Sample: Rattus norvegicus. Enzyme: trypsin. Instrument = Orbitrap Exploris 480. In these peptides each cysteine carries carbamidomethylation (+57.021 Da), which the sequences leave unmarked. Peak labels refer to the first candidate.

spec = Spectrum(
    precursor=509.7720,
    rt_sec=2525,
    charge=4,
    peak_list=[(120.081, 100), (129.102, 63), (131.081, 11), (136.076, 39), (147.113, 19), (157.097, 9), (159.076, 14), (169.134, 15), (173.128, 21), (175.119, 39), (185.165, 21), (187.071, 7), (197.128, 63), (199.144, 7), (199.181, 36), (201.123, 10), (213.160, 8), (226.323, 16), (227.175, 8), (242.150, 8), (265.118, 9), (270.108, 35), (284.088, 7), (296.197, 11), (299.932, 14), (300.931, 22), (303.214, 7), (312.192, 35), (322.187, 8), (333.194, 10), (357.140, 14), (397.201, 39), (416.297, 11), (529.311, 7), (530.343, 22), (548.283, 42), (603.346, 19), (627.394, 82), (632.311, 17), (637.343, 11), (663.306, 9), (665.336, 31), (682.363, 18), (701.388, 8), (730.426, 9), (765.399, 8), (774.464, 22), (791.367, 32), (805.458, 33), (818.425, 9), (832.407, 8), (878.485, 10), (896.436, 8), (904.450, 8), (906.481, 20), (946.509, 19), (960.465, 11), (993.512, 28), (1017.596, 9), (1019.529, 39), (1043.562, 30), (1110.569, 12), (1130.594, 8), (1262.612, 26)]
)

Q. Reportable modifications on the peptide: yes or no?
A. No modification to report.

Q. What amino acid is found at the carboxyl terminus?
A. R (arginine).

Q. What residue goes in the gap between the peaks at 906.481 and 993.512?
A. Gap 87.031: serine (S), residue mass 87.032.

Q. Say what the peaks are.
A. 175.119 [y1], 303.214 [y2], 416.297 [y3], 530.343 [y4], 627.394 [y5], 774.464 [y6], 946.509 [y8], 1043.562 [y9], 1130.594 [y10], 665.336 [b5], 397.201 [b6++], 906.481 [b7], 993.512 [b8], 1262.612 [b11], 637.343 [a5], 878.485 [a7], 270.108 [internal-PGD], 357.140 [internal-SPGD], 120.081 [F immonium]

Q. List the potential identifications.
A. IEREHQISPGDFPNLKR
Confidence in the match: 99%

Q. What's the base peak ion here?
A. m/z 120.081, ion F immonium, the immonium ion of phenylalanine.

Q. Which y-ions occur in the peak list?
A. y1, y2, y3, y4, y5, y6, y8, y9 and y10.

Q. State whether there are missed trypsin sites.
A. Yes, 2; the enzyme did not cut after R3 and K16.

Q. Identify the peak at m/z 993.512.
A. The peak at m/z 993.512 is assigned to b8, which represents the first 8 residues (IEREHQIS), charge 1+.